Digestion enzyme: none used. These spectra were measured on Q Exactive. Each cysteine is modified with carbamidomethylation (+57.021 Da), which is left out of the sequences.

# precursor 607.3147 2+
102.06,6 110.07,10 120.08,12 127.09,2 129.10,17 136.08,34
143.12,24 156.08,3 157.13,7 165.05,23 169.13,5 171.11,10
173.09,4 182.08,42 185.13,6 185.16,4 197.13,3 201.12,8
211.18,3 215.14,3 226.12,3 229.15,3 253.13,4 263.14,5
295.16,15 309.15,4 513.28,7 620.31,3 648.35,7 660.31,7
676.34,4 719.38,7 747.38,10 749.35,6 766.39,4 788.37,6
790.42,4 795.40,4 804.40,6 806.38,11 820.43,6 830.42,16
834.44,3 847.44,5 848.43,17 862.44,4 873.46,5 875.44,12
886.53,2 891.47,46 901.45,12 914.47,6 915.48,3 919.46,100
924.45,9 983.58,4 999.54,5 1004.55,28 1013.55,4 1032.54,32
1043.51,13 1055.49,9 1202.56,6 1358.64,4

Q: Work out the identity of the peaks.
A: 182.08: y1, 295.16: y2, 914.47: y8, 1043.51: y9, 171.11: b2, 513.28: b5, 676.34: b6, 747.38: b7, 848.43: b8, 919.46: b9, 1032.54: b10, 830.42: b8-H2O, 901.45: b9-H2O, 143.12: a2, 648.35: a6, 719.38: a7, 820.43: a8, 891.47: a9, 1004.55: a10, 157.13: internal AL-CO, 173.09: internal AT, 185.13: internal AL, 102.06: imm(E), 136.08: imm(Y)

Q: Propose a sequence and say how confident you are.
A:
- GIEGRYATALY (almost certain, 99%)